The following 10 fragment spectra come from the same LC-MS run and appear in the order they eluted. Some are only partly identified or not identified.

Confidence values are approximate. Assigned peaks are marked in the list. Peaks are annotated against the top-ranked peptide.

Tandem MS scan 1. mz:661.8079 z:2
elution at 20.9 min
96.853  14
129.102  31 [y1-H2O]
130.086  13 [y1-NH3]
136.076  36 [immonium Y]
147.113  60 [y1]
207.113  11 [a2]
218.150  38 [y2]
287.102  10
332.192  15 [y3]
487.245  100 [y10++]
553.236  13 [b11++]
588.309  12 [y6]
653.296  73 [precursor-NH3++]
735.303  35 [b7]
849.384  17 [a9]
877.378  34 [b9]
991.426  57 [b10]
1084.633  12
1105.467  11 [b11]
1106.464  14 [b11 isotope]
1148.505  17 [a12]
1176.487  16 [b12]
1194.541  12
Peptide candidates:
1. YADGRGDAANNAK - 99%

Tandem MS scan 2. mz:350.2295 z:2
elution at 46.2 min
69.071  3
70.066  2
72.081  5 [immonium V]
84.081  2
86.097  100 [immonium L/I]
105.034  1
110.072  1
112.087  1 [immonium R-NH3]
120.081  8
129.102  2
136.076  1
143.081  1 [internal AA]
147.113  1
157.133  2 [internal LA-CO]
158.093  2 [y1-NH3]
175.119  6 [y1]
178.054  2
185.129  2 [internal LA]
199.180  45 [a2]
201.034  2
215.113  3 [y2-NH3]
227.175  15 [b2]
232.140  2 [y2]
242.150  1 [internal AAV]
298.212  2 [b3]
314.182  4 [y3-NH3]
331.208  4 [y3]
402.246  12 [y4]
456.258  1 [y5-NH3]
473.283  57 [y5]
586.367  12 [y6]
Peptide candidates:
1. ILAAVGR - 98%

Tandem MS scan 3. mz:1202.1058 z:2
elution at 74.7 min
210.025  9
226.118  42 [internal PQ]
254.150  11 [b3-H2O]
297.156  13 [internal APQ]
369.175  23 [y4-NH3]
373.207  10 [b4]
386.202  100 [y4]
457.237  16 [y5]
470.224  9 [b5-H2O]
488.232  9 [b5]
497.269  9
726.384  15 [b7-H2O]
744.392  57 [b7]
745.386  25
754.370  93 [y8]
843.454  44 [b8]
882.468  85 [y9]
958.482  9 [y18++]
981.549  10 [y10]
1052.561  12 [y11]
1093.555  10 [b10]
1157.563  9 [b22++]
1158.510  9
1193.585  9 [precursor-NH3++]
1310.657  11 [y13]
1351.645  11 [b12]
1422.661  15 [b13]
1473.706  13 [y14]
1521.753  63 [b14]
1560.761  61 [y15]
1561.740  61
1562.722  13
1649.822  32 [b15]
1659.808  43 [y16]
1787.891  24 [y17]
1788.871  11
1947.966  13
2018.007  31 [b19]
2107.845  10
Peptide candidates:
1. ATVTDKQVSYEEAVKPAEAPQAA - 99%

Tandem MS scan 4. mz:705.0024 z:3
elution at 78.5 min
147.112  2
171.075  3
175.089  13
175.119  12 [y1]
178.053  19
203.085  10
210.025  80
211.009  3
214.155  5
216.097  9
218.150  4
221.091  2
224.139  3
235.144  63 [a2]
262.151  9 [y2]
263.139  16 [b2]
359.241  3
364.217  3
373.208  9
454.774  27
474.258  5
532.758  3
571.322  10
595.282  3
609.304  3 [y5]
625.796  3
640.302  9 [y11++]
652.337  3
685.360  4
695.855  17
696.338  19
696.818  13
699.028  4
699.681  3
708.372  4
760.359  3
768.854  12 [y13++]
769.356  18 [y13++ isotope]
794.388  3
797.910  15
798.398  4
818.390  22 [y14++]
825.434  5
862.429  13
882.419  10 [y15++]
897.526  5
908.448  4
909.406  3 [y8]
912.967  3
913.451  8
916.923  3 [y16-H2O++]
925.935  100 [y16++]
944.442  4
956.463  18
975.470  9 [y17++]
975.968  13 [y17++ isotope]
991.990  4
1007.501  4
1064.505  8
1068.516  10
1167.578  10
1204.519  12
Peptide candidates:
1. YVSQVQEVRDDNAAFESR - 99%

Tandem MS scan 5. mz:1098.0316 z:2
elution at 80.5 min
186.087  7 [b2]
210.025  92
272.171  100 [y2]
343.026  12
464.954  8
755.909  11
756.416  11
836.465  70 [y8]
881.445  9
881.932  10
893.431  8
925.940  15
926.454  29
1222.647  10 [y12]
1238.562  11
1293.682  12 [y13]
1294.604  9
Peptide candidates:
1. GQVQSC[Carbamidomethyl]GGQASGELPPLAADPR - 60%
2. another sequence or form - 40%

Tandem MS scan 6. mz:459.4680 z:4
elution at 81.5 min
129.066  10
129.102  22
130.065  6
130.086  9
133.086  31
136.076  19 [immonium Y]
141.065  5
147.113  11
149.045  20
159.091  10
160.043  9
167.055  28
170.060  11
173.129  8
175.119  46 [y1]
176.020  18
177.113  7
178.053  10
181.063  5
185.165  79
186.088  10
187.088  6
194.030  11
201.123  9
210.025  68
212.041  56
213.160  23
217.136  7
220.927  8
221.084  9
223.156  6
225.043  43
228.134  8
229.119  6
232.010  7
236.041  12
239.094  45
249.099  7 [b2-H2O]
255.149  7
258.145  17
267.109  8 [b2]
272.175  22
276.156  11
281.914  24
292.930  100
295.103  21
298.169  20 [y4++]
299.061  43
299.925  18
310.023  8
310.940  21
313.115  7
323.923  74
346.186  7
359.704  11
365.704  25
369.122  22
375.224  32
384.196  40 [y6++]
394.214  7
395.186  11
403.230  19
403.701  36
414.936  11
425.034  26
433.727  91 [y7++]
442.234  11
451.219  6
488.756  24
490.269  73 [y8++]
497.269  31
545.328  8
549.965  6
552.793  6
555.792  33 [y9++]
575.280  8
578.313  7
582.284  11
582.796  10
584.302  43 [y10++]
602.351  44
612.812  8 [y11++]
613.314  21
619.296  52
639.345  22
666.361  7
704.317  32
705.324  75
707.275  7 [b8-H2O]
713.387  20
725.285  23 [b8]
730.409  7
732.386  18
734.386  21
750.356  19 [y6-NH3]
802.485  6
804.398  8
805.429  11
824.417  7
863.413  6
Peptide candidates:
1. EHAGESGGMIVGDRYTR - 99%
Another precursor seems to contribute: HTKPNPMLGQQGGIVEK/4 at m/z 459.25, with y1 147.113, y2 276.156, y3 375.224, y5 545.328, y6 602.351, y7 730.409

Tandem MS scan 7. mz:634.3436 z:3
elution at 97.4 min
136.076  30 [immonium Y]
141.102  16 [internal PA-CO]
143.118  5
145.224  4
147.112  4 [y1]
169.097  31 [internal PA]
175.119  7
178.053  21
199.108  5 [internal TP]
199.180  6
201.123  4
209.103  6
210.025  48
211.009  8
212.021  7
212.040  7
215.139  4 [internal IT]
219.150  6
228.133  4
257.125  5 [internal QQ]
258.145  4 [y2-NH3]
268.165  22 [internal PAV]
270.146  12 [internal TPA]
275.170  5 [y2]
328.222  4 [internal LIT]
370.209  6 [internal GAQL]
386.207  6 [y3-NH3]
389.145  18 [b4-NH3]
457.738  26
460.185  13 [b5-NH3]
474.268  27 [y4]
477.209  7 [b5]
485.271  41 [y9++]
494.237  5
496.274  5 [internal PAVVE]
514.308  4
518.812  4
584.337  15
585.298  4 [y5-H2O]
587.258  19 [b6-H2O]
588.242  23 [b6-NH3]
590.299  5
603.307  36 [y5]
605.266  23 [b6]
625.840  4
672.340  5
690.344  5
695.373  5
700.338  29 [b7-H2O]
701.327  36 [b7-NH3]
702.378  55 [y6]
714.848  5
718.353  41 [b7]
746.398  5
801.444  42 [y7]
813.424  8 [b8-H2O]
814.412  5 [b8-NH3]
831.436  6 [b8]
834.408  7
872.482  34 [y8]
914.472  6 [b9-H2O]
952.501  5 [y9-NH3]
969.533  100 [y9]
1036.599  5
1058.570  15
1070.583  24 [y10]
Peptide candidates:
1. QGYGAQLITPAVVEAQQK - 99%

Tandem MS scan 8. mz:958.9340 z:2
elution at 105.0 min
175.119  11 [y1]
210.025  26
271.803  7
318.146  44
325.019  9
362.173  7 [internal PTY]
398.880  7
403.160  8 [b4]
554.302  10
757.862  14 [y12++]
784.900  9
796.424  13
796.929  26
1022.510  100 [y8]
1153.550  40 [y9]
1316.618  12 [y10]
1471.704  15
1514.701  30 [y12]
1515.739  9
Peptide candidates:
1. VGMDPTYMPFEMTNKR - 90%

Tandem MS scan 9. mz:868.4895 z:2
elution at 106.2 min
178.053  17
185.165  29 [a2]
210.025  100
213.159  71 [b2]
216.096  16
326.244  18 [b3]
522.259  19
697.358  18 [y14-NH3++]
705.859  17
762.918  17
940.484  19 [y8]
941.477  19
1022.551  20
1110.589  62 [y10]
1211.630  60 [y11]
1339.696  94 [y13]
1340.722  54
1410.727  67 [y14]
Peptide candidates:
1. VLLAGATGLTGEHLLDR - 90%

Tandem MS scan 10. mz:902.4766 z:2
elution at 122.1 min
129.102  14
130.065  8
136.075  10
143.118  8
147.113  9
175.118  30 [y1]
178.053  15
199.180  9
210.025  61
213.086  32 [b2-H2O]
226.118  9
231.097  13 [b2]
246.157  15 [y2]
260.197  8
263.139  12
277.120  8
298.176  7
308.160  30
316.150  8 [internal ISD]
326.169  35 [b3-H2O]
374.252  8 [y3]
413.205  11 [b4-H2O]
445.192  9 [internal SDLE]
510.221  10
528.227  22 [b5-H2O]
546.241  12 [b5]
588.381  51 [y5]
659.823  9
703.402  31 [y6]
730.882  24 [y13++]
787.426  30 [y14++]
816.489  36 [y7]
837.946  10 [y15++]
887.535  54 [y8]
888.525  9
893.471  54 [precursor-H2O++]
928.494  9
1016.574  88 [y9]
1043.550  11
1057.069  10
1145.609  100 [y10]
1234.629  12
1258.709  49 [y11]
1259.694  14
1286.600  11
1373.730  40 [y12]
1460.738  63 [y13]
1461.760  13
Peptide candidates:
1. ETISDLEEALDTLKAR - 90%

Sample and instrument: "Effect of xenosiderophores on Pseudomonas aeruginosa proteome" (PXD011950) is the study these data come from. Taxonomy: Pseudomonas aeruginosa PAO1. Recorded for this sample: strain: PAO1; material: cell lysate; medium: iron-starvation medium. The peptides come from proteins digested with trypsin. For these measurements the instrument was Q Exactive.